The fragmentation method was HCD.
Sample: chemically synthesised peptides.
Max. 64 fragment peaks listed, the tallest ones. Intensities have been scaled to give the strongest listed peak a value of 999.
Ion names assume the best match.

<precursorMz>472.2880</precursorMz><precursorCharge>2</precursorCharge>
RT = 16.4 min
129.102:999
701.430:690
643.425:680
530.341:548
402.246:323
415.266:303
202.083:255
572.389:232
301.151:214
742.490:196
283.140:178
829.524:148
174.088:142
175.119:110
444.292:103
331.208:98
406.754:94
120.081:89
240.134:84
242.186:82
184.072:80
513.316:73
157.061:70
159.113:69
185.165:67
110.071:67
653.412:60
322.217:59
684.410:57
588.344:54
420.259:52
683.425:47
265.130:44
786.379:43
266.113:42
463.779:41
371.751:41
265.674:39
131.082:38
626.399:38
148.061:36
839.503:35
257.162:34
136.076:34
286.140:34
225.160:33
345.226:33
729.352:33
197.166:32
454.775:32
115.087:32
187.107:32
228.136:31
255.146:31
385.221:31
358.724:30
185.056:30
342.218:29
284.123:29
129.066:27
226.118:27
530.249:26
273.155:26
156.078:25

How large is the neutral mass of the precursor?
The neutral mass is 942.561 Da, from (m/z − 1.00728) × 2.

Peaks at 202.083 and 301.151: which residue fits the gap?
Delta = 99.068; match: valine (V) (residue mass 99.068).

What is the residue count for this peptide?
It has 9 residues.

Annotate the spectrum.
175.119,y1
331.208,y3
402.246,y4
530.341,y5
265.674,y5++
643.425,y6
322.217,y6++
742.490,y7
371.751,y7++
829.524,y8
415.266,y8++
202.083,b2
301.151,b3
257.162,y2-NH3
385.221,y4-NH3
513.316,y5-NH3
626.399,y6-NH3
406.754,y8-NH3++
184.072,b2-H2O
185.056,b2-NH3
283.140,b3-H2O
284.123,b3-NH3
174.088,a2
273.155,a3
463.779,precursor-NH3++
129.066,AG internal
159.113,SV-CO internal
187.107,SV internal
228.136,AGV internal
242.186,IK internal

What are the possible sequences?
  NSVIKAGVR, very high

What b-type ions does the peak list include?
b2 and b3.

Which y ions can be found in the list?
y1, y3, y4, y5, y6, y7 and y8.